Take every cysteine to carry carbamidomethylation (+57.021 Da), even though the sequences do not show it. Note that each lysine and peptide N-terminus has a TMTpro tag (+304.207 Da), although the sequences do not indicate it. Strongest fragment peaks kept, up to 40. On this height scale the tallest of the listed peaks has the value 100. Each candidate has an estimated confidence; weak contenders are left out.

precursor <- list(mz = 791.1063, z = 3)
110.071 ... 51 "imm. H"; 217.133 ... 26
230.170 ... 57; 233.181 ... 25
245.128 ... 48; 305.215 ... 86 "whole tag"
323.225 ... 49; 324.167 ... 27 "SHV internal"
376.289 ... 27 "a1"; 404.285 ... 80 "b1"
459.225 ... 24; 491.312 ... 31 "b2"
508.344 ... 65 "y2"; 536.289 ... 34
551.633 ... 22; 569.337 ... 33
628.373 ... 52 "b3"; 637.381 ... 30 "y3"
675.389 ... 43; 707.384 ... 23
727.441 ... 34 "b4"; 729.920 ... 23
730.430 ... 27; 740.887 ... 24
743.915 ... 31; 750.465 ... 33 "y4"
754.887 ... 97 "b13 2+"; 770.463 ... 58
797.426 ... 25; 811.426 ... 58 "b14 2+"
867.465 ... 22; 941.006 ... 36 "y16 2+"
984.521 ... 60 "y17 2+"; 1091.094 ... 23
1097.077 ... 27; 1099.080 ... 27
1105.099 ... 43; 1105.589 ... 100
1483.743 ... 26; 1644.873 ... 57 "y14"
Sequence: VSHVSTGGGASLELLEGK, carrying a sodium ion in place of a proton (+21.982 Da) at an undetermined site
ID confidence: 40%
Neutral mass: 2370.297 Da

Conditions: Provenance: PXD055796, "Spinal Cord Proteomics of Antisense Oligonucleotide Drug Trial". The sample was taken from Homo sapiens. Recorded for this sample: run type: fraction series; material: spinal cord tissue; extract: high-pH reversed-phase peptide fraction; fraction: 87. Cleavage enzyme: trypsin. Tandem mass spectra were obtained on Orbitrap Astral by means of HCD fragmentation.